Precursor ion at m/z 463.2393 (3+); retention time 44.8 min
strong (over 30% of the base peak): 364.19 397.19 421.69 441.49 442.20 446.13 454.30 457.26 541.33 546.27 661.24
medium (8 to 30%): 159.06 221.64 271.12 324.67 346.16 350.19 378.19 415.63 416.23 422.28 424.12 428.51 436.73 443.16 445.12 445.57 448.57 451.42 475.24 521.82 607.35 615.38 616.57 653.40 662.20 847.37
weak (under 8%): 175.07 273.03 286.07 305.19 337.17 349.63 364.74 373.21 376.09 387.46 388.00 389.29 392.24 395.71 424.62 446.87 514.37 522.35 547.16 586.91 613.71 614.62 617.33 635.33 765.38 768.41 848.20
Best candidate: [TMTpro]-HVWDAEGNR
Conf.: confident
Other candidates: none
PTMs: a TMTpro tag on the N-terminus | Intensity explained: 44% | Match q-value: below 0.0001 | Protein: alanine--glyoxylate transaminase (KY5_6702, A0A291QIU6) | Organism: Streptomyces formicae | Residues whose order the peaks leave open: G7-N8
Peaks accounted for: immonium W = 159.06, y1 = 175.07, b1(2+) = 221.64, y2-18 or b2(2+) = 271.12, y3 = 346.16, b3(2+) = 364.19, b4(2+) = 421.69, y7(2+) = 424.12, b1 = 442.20, b1 iso1 = 443.16, y4 = 475.24, b6(2+) = 521.82, b2 = 541.33, y5 = 546.27, y5 iso1 = 547.16, b8(2+) = 607.35, y6 = 661.24, y6 iso1 = 662.20, y7 = 847.37, y7 iso1 = 848.20

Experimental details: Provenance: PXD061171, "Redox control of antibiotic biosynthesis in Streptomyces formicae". Organism(s): Streptomyces formicae. Recorded for this sample: material: whole-cell biomass; medium: SFM agar; time: 5 days growth. Proteins were proteolysed with trypsin. Recorded with CID fragmentation (instrument: Orbitrap Eclipse). MS2 resolution: low (0.5 m/z tolerance).